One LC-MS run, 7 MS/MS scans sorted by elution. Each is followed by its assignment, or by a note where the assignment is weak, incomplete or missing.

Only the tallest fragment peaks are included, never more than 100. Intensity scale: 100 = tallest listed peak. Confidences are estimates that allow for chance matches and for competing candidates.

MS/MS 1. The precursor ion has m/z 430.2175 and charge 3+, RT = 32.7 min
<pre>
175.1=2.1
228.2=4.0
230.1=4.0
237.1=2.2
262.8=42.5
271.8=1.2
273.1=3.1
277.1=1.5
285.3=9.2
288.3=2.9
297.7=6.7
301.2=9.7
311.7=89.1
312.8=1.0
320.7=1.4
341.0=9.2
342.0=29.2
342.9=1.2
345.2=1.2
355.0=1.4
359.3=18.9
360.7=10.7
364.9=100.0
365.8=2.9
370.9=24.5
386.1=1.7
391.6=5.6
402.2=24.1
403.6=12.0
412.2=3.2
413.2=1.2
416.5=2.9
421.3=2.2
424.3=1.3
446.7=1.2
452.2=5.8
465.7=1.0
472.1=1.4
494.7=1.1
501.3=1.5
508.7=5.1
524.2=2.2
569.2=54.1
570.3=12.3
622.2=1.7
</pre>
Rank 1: (tmt)-S(ph)RS(ph)PLAIR
Reliability: 90%
Mods: a TMT 6/10/11-plex tag on the N-terminus, phosphorylation on S1 and phosphorylation on S3
Theoretical neutral mass: 1287.6304 Da
Precursor error: +0.2 ppm
Share of listed intensity explained: 38%
Fragment ions:
311.7,b(3)-H3PO4++
569.2,y(5)
359.3,y(3)
570.3,y(5) isotope
285.3,y(5)++
452.2,b(6)-H3PO4++
508.7,b(7)-H3PO4++
288.3,y(2)
175.1,y(1)

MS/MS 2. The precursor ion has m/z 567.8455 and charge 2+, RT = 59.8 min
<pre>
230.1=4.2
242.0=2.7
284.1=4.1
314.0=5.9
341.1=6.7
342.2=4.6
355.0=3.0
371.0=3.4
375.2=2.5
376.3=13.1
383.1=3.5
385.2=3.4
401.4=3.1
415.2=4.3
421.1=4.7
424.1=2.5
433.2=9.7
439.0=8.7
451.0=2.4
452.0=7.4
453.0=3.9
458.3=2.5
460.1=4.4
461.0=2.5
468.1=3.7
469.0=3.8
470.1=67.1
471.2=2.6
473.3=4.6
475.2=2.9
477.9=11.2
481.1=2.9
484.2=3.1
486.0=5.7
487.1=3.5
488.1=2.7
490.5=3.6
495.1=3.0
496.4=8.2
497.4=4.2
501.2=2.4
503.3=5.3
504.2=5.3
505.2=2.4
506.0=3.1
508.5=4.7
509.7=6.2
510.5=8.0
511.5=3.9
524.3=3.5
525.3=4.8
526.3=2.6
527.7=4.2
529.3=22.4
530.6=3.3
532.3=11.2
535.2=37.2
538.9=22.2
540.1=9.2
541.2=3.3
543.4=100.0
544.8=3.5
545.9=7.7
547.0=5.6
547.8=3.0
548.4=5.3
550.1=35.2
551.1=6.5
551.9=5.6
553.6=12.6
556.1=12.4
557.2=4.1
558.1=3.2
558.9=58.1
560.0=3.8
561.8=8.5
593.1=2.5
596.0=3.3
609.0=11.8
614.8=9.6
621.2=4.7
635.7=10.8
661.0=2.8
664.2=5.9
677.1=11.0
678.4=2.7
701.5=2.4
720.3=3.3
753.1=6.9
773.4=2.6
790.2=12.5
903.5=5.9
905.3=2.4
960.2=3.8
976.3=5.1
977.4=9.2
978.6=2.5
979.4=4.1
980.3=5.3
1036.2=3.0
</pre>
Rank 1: (tmt)-GQVYILGR
Reliability: 55%
Next best: none of these 45%
Fragment ions:
558.9,p-H2O++
496.4,b(3)-H2O
903.5,b(6)
415.2,b(2)
458.3,y(4)

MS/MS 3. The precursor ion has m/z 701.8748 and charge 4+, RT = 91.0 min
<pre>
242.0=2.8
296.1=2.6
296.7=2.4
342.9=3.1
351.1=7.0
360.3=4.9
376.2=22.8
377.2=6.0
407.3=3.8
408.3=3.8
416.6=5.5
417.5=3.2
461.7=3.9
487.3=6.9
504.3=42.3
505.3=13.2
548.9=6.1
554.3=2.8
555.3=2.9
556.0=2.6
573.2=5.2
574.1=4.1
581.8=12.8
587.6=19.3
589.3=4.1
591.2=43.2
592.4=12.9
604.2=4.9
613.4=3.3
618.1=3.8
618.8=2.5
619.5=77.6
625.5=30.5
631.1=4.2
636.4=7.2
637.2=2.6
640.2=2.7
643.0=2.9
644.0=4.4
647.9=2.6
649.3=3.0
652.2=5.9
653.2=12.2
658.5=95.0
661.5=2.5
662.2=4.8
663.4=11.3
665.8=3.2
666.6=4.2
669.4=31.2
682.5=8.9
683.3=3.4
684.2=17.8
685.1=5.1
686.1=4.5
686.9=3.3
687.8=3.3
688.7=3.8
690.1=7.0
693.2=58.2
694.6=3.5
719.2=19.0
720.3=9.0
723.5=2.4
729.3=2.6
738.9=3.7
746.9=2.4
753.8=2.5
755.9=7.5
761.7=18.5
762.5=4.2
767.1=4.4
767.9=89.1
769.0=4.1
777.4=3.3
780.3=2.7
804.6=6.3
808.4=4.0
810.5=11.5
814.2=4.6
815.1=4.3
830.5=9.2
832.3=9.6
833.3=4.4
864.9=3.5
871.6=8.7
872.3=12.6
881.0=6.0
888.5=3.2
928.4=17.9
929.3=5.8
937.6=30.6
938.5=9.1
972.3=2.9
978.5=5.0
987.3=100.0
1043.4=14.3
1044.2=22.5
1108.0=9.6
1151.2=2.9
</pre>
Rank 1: (tmt)-ISEM(ox)GGK(tmt)DS(ph)AETLVLQSQK(tmt)
Reliability: 50%
Next best: (tmt)-ISEM(ox)GGK(tmt)DSAET(ph)LVLQSQK(tmt) 35%; (tmt)-IS(ph)EM(ox)GGK(tmt)DSAETLVLQSQK(tmt) 5%
Fragment ions under the best match:
987.3,b(14)++
591.2,y(3)
504.3,y(2)
937.6,b(13)++
376.2,y(1)
719.2,y(4)
928.4,b(13)-H2O++
1043.4,b(15)++
505.3,y(2) isotope
592.4,y(3) isotope
872.3,b(12)-NH3++ or b(12)-H2O++
1108.0,b(16)++
832.3,y(5) or b(12)-H3PO4++
830.5,b(11)++
720.3,y(4) isotope
377.2,y(1) isotope
888.5,b(13)-H3PO4++

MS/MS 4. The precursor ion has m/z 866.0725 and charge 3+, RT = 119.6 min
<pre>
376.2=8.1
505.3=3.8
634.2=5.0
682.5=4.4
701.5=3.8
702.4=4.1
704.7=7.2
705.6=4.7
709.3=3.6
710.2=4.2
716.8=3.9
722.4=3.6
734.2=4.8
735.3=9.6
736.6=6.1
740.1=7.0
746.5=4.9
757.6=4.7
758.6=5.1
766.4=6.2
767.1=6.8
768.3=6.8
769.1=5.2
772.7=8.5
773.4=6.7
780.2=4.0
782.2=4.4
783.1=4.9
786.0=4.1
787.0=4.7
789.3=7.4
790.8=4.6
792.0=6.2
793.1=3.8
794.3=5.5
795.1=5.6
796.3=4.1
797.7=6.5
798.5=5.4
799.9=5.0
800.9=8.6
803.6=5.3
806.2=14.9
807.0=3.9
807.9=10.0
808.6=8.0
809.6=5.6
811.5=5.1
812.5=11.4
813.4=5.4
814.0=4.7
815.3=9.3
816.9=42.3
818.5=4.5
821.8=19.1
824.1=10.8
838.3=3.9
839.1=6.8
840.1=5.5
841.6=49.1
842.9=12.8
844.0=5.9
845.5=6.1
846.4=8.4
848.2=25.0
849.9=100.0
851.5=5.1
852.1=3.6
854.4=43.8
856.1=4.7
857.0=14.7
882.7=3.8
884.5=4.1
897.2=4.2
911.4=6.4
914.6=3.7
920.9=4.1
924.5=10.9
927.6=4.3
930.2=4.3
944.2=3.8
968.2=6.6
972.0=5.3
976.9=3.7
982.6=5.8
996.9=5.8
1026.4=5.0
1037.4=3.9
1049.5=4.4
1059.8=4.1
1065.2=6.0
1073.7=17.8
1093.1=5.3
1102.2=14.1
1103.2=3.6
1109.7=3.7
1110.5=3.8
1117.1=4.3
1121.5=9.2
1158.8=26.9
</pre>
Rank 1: unassigned

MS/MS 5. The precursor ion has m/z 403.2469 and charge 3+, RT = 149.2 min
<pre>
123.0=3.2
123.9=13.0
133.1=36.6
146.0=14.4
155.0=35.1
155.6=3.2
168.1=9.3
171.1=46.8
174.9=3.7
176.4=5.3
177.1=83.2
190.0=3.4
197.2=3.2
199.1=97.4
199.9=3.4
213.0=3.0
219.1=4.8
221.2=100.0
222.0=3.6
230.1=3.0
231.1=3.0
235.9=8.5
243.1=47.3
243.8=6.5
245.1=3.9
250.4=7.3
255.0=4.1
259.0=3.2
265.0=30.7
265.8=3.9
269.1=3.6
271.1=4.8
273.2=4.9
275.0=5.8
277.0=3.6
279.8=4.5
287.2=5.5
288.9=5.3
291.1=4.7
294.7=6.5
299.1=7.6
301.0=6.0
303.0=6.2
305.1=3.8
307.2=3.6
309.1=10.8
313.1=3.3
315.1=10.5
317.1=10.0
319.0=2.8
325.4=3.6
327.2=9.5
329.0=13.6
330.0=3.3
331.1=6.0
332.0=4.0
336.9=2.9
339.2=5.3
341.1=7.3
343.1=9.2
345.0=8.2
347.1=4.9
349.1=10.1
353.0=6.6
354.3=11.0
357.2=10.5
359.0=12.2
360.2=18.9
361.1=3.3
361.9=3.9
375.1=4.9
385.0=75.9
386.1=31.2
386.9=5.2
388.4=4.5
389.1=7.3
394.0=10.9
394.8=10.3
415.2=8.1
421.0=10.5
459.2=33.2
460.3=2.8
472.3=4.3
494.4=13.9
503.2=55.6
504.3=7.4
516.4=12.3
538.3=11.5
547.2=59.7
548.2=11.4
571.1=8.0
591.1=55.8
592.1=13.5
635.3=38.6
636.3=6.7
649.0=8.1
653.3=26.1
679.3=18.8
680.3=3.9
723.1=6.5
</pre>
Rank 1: no reliable match

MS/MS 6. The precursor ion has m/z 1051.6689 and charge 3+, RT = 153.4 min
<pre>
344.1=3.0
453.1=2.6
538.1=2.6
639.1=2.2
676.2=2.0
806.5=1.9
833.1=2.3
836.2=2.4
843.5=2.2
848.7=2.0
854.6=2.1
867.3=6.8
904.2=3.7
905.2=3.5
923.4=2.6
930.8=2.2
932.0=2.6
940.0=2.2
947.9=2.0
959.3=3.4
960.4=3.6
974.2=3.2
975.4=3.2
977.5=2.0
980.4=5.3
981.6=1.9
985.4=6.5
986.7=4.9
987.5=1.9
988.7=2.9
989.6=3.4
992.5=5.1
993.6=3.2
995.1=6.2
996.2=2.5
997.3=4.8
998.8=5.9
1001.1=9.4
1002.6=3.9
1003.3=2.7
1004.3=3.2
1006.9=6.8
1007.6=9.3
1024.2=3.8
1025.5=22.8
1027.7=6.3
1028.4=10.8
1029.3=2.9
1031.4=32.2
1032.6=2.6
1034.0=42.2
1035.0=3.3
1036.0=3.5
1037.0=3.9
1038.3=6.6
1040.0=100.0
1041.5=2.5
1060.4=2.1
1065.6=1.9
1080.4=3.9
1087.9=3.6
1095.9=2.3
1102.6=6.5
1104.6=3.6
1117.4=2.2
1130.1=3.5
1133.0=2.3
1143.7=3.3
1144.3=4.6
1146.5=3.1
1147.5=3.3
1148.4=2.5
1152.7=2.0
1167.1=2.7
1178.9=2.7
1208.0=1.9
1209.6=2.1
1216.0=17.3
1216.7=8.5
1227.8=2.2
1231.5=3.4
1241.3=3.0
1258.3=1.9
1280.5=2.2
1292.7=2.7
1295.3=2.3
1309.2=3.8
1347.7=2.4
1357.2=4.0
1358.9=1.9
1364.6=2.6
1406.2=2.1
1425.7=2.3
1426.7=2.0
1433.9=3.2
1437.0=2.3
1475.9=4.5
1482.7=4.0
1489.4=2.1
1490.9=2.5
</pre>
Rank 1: unassigned

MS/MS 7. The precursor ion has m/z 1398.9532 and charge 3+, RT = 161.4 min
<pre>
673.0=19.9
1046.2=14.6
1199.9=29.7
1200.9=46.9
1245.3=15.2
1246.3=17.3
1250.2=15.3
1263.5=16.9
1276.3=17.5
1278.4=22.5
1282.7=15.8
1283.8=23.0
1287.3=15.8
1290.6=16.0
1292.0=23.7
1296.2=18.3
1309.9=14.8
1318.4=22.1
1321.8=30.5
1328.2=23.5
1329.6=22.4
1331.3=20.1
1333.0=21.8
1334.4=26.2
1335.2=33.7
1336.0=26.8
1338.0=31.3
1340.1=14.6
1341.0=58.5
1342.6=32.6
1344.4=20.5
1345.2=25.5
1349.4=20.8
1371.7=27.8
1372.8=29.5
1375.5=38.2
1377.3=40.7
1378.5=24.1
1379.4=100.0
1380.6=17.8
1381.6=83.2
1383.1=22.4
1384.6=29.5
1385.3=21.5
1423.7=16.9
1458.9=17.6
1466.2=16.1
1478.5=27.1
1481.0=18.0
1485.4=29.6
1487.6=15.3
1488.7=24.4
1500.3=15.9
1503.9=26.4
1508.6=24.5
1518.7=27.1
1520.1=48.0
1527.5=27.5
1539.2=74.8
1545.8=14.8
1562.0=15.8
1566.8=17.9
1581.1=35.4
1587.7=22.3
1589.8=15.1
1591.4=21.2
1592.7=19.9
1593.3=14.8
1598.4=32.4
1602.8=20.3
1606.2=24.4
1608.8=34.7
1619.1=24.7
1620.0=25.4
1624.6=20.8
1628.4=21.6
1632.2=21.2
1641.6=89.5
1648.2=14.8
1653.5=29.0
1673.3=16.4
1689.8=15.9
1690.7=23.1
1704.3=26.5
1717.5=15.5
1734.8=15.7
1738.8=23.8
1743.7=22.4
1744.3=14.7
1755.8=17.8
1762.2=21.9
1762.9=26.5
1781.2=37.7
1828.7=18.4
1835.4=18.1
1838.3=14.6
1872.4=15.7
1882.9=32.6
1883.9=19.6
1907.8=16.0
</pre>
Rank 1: no confident match

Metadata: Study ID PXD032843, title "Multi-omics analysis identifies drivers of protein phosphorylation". In terms of species, the sample is from Mus musculus. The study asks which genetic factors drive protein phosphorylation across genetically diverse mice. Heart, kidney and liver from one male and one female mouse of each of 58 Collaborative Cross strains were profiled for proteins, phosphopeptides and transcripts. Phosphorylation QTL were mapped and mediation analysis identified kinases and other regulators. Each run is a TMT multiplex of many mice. Sample details: strain: Collaborative Cross strains (mixed in multiplex); material: liver; treatment: fasted 6 hours; extract: Fe-NTA phosphopeptide enrichment; multiplexed samples: male and female mice of 58 Collaborative Cross strains plus pooled reference. Digestion protease: trypsin. Peptide fragmentation: CID. The fragment scans are low resolution (about ±0.5 m/z).